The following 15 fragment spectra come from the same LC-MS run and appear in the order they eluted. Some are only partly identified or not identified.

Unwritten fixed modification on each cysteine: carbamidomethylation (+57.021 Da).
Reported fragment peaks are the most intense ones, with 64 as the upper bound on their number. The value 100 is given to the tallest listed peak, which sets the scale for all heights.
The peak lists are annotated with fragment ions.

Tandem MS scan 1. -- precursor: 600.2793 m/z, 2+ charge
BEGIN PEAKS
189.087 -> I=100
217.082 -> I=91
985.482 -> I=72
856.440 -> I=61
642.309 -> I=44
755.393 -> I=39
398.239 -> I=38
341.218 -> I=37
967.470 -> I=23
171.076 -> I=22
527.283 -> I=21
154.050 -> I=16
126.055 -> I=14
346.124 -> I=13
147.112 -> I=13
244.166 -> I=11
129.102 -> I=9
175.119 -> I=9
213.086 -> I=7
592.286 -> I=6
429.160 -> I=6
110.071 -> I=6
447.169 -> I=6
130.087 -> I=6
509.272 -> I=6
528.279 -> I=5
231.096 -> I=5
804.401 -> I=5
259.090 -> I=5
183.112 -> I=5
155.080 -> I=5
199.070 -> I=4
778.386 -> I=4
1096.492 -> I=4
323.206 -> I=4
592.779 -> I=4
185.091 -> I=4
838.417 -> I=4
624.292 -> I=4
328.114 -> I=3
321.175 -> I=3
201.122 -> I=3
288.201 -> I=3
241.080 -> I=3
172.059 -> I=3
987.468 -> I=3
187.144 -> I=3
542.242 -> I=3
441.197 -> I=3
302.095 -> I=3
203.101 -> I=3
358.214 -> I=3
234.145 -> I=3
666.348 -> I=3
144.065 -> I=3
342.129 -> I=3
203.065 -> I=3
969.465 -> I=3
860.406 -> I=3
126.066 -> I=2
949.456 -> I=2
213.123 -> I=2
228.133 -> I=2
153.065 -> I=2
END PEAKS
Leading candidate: unidentified

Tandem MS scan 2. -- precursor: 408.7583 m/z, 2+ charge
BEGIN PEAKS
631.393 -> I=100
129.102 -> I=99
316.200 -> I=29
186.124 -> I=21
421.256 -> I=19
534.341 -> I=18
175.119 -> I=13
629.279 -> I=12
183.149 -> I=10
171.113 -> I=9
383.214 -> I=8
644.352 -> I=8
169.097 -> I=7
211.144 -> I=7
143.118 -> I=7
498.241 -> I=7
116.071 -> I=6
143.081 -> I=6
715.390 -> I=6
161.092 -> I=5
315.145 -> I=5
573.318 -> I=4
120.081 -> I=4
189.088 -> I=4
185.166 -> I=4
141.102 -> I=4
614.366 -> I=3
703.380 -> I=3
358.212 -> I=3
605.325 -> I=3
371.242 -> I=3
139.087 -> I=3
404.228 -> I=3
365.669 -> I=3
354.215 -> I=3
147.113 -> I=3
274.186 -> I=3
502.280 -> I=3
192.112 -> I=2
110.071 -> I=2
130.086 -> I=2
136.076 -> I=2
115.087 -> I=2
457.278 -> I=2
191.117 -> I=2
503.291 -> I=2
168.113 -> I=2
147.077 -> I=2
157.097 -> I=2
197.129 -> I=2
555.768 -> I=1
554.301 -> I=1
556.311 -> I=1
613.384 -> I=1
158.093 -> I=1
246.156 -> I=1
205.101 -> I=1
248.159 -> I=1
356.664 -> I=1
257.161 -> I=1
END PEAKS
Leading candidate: unidentified
Part of the spectrum fits: VAAAMPVR [z=2] - b2+ 171.113, y1+ 175.119, y2+ 274.186, y3+ 371.242, y4+ 502.280, y5+ 573.318, y6+ 644.352, y7+ 715.390

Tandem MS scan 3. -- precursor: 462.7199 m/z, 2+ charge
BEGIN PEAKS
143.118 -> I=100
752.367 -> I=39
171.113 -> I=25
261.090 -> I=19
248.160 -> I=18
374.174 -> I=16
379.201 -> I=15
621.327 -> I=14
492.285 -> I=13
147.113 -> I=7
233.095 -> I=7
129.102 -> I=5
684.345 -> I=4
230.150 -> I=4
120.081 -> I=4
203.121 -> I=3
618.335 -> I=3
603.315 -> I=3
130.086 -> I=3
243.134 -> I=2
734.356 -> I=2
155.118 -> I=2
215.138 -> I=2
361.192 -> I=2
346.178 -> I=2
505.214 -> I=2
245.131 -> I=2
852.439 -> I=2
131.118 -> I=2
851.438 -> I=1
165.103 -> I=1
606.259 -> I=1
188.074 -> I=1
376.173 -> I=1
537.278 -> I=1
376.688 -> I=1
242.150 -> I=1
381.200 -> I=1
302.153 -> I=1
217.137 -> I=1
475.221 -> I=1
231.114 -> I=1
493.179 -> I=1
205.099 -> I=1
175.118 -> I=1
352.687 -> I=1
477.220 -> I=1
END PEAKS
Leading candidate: unidentified
Part of the spectrum fits: AVMEIMTK [z=2] - y1+ 147.113, b2+ 171.113, y2+ 248.160, b3+ 302.153, y3+ 379.201, y4+ 492.285, y5+ 621.327, y6+ 752.367, y7+ 851.438

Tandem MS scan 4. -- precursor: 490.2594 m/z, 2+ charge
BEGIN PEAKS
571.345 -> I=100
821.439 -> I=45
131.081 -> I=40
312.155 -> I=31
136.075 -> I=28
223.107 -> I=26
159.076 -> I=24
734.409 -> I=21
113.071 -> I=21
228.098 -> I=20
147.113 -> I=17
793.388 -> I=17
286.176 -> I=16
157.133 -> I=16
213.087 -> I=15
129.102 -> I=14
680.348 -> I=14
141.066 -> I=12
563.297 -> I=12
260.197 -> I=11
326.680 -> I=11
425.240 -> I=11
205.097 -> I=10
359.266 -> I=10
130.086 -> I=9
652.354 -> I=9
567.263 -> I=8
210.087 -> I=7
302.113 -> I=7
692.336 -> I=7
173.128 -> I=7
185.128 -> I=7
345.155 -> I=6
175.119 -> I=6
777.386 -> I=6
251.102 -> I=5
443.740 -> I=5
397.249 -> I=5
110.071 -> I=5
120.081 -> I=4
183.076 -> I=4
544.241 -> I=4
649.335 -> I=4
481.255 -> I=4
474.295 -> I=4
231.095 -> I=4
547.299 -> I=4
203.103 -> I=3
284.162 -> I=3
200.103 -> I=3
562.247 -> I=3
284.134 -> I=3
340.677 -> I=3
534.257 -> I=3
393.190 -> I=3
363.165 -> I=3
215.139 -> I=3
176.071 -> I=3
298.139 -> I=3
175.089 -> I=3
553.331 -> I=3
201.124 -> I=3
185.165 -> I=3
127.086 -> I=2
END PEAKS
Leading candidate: none found

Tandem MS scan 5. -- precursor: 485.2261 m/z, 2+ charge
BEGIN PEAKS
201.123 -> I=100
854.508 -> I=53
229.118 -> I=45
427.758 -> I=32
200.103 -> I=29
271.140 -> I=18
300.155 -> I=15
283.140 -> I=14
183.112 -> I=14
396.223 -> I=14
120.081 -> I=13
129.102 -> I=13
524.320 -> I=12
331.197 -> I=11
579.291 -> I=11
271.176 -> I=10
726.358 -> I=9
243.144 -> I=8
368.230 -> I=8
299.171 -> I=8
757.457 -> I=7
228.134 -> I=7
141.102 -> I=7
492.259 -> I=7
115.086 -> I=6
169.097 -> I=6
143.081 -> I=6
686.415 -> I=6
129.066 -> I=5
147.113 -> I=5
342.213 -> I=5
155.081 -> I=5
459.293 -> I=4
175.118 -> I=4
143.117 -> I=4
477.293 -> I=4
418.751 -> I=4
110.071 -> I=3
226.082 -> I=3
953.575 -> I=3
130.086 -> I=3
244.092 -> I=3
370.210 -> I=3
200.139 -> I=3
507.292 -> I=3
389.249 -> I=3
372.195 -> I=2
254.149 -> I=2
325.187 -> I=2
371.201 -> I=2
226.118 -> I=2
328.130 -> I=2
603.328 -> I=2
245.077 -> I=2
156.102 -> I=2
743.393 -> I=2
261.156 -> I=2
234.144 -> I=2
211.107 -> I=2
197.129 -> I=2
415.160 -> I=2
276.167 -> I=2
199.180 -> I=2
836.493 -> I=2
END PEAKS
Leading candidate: none found
Part of the spectrum fits: DLAAGAVPANLKPSK [z=3] - y1+ 147.113, b2+ 229.118, y2+ 234.144, b3+ 300.155, y3+ 331.197, y4+ 459.293, y6+ 686.415, y7+ 757.457, y8+ 854.508, y9+ 953.575

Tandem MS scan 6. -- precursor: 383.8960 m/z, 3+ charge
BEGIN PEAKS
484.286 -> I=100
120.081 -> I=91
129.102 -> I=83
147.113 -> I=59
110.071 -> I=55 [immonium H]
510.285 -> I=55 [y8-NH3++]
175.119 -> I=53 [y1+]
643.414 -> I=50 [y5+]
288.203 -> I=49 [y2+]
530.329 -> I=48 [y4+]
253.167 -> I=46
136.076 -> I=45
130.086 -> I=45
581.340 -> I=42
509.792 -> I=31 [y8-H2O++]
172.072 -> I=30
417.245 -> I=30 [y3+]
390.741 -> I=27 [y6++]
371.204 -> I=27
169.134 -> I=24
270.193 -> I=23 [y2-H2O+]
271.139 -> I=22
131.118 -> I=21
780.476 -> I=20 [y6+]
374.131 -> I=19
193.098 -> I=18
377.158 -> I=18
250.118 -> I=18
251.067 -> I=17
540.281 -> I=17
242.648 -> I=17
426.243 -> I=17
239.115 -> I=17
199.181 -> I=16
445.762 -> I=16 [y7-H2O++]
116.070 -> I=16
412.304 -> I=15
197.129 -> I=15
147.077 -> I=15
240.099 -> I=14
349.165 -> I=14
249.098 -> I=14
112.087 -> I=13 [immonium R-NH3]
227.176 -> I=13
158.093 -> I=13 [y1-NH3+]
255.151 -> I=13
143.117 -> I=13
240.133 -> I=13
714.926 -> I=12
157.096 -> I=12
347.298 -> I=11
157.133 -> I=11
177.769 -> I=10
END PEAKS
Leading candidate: LQQHLLEIR
Probability correct: 0.98

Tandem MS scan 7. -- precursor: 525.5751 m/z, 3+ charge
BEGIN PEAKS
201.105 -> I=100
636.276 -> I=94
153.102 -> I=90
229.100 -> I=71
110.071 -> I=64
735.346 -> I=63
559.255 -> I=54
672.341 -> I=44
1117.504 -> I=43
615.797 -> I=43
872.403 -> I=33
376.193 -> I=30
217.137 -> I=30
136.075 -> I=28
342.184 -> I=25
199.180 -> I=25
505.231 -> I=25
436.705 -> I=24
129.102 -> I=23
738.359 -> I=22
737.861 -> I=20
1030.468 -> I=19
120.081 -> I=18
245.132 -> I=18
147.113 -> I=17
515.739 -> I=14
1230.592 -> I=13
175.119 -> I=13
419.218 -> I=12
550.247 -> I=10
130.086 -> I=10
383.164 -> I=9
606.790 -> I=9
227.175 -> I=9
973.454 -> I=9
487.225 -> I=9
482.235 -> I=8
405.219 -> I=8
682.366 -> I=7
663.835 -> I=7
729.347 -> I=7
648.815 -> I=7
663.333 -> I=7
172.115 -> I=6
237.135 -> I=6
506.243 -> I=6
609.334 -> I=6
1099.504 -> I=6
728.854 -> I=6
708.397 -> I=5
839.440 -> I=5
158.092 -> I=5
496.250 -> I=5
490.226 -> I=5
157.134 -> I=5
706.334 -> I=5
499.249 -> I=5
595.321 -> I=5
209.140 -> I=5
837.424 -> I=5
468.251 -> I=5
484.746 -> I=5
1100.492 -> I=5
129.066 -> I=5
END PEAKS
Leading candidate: no confident match

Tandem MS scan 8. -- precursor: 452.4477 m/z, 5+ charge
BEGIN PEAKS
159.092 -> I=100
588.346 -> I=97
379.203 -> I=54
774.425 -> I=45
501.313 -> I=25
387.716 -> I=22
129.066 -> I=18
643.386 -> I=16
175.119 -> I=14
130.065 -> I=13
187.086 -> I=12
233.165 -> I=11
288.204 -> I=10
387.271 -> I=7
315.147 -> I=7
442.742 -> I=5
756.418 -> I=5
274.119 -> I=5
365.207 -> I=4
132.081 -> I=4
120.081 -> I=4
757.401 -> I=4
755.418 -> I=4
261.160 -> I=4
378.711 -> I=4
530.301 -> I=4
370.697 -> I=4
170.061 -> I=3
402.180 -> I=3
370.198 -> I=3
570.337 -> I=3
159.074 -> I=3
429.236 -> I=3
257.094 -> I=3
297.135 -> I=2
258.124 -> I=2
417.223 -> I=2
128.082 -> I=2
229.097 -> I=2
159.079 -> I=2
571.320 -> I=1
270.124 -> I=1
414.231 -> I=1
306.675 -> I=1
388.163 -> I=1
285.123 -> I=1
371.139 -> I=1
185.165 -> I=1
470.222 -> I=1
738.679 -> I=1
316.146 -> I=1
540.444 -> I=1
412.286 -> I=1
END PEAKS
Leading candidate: no confident match

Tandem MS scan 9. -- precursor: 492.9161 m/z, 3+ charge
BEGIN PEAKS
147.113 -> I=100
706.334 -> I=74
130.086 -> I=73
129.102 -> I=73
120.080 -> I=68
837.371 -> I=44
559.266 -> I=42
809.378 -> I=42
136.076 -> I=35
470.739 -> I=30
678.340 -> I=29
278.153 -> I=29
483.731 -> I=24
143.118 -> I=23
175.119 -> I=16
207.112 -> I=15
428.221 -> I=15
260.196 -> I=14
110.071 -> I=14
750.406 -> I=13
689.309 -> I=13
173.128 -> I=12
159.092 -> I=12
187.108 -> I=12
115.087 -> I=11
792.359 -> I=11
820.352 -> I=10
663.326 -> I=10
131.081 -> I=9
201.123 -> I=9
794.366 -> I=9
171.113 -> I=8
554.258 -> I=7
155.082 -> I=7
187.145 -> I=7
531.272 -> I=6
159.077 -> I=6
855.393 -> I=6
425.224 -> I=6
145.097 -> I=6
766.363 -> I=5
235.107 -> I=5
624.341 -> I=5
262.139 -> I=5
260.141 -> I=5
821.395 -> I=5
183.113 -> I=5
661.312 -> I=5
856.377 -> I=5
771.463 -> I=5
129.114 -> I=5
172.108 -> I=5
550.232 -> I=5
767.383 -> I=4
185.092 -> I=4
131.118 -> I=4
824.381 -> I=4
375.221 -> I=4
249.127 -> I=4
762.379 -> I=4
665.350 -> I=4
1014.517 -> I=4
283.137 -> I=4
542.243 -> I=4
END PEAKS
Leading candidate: no confident match

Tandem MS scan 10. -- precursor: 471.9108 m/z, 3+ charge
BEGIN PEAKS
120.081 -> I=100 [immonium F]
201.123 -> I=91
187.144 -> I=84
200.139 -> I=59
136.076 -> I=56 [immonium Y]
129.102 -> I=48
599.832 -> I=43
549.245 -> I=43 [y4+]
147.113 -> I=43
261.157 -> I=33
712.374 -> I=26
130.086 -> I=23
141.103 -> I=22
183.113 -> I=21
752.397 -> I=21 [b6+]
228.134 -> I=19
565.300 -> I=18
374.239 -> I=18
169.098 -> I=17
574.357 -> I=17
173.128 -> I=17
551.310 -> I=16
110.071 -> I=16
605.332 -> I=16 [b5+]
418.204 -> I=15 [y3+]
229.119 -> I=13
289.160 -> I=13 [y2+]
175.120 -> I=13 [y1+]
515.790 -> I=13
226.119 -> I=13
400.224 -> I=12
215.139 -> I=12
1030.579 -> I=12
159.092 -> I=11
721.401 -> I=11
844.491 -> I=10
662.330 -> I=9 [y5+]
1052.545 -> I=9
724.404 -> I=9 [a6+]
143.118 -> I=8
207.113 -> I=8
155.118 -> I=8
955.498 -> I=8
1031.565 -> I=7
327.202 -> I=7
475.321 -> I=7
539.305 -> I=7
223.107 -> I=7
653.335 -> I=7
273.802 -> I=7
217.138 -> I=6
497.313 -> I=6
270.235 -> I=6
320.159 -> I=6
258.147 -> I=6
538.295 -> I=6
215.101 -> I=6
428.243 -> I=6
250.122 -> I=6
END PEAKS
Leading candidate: KYVVDFLMENR
Probability correct: 0.95

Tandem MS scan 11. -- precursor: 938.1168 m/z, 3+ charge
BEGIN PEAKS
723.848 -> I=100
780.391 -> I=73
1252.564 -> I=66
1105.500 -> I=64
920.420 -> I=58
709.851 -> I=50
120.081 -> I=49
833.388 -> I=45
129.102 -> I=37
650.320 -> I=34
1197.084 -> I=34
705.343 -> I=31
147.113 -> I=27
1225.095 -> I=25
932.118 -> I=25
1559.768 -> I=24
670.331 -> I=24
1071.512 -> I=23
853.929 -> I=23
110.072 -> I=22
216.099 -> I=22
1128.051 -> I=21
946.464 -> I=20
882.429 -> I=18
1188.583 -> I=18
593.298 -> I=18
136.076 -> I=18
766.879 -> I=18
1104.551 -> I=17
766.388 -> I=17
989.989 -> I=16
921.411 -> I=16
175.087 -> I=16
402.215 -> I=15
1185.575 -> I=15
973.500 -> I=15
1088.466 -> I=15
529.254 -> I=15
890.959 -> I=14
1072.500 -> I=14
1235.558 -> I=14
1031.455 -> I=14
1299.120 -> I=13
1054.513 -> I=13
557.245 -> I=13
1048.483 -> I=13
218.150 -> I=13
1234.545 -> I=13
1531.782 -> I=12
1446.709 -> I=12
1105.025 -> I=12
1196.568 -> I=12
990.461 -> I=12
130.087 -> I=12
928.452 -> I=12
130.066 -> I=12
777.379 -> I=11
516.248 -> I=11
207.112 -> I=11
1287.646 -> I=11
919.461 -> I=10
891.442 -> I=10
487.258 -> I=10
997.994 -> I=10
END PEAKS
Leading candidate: no reliable match

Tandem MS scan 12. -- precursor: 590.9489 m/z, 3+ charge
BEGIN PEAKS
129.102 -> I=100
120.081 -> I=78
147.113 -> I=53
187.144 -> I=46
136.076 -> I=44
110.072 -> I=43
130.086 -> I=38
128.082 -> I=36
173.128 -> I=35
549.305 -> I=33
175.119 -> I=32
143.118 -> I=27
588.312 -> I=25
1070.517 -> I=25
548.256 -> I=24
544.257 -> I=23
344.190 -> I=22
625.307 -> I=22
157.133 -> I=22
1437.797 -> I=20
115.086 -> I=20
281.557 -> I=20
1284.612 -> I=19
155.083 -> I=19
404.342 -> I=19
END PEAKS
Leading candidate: unknown

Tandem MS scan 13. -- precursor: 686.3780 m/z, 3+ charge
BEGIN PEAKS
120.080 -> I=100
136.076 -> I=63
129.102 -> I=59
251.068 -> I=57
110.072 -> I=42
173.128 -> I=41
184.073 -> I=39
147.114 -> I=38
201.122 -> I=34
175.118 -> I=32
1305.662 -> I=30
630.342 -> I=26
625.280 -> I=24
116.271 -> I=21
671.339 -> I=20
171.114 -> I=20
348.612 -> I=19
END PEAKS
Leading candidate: no confident match

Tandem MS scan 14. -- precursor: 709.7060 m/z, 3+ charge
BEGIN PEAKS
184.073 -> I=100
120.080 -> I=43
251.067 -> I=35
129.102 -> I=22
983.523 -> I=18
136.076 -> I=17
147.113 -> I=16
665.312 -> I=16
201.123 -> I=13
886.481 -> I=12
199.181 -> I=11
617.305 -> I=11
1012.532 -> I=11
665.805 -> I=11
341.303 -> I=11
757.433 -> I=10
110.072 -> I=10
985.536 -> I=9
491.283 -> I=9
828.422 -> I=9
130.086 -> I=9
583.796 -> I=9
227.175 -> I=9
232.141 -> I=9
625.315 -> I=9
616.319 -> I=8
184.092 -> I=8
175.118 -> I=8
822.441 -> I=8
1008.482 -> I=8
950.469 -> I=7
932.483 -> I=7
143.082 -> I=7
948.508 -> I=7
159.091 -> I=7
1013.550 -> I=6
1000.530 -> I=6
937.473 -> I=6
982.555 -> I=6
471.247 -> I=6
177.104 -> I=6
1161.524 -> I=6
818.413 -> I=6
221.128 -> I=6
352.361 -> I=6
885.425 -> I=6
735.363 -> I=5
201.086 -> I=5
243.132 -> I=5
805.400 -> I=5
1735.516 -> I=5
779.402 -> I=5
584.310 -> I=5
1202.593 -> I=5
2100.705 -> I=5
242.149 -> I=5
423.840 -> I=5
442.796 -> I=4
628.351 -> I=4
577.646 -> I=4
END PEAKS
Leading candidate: no confident match

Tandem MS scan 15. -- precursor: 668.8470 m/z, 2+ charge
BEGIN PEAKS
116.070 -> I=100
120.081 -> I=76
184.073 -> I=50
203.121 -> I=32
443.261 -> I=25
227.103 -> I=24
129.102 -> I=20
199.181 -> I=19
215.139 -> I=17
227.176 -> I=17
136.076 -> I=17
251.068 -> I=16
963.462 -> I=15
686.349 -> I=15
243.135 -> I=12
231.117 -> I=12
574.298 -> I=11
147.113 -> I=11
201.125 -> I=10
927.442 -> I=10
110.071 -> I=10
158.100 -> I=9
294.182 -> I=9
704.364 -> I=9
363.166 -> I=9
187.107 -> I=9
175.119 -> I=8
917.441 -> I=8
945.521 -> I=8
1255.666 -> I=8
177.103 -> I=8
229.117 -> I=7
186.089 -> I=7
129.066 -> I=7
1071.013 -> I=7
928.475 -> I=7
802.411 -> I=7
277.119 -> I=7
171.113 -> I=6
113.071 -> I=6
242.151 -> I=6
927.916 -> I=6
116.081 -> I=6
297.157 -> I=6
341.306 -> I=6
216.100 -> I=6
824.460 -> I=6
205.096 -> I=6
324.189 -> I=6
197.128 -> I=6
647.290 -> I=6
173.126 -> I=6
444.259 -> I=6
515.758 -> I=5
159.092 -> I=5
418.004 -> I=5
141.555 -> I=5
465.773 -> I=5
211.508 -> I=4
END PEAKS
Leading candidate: no reliable match

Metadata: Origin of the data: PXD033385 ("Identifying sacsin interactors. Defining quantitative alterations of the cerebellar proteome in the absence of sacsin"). Organisms in this study: Homo sapiens and Mus musculus. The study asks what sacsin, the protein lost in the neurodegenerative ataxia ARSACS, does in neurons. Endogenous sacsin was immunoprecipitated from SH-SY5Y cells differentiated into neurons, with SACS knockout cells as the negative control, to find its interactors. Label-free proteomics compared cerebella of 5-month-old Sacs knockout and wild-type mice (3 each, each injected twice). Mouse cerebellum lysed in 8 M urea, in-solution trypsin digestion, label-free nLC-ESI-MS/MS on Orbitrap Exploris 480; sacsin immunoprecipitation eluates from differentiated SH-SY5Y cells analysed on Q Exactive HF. Sample details: strain: C57BL/6; material: cerebellum; genotype: Sacs knockout; extract: whole tissue lysate (8 M urea); method: Orbitrap Exploris 480. Protein cleavage by trypsin. Fragmentation = HCD.